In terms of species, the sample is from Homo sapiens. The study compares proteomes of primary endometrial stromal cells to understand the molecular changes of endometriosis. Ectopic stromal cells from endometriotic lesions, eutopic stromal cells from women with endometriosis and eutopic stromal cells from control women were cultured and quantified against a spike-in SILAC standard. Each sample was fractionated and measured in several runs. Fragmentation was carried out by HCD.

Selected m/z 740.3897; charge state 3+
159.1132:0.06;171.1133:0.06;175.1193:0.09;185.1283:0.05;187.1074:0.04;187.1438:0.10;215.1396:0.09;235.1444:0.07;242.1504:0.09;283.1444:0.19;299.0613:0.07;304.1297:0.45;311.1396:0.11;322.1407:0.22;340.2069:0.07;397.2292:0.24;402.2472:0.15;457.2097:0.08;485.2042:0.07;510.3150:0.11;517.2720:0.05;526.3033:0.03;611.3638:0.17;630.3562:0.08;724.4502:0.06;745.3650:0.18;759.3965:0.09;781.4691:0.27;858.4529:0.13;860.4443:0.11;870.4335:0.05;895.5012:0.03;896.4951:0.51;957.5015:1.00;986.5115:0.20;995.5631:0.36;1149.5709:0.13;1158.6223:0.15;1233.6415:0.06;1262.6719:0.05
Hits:
#1 KVAASC[Carbamidomethyl]GAIQYIPTELDQVR 99%
Modified residues: carbamidomethylation on C6 | Precursor error: +2.6 ppm | Bond coverage: 11 of 19 | Observed mass: 2218.147 Da | Order not shown by the fragments: K1-A8, Q18-V19
Matched peaks:
159.1132:0.06 [?];171.1133:0.06 [?];175.1193:0.09 [y1];185.1283:0.05 [?];187.1074:0.04 [?];187.1438:0.10 [?];215.1396:0.09 [?];235.1444:0.07 [?];242.1504:0.09 [internal-VAA];283.1444:0.19 [?];299.0613:0.07 [?];304.1297:0.45 [?];311.1396:0.11 [?];322.1407:0.22 [?];340.2069:0.07 [?];397.2292:0.24 [?];402.2472:0.15 [y3];457.2097:0.08 [?];485.2042:0.07 [?];510.3150:0.11 [?];517.2720:0.05 [y4];526.3033:0.03 [?];611.3638:0.17 [?];630.3562:0.08 [y5];724.4502:0.06 [?];745.3650:0.18 [b8];759.3965:0.09 [y6];781.4691:0.27 [?];858.4529:0.13 [b9];860.4443:0.11 [y7];870.4335:0.05 [?];895.5012:0.03 [?];896.4951:0.51 [?];957.5015:1.00 [y8];986.5115:0.20 [b10];995.5631:0.36 [?];1149.5709:0.13 [b11];1158.6223:0.15 [?];1233.6415:0.06 [y10];1262.6719:0.05 [b12]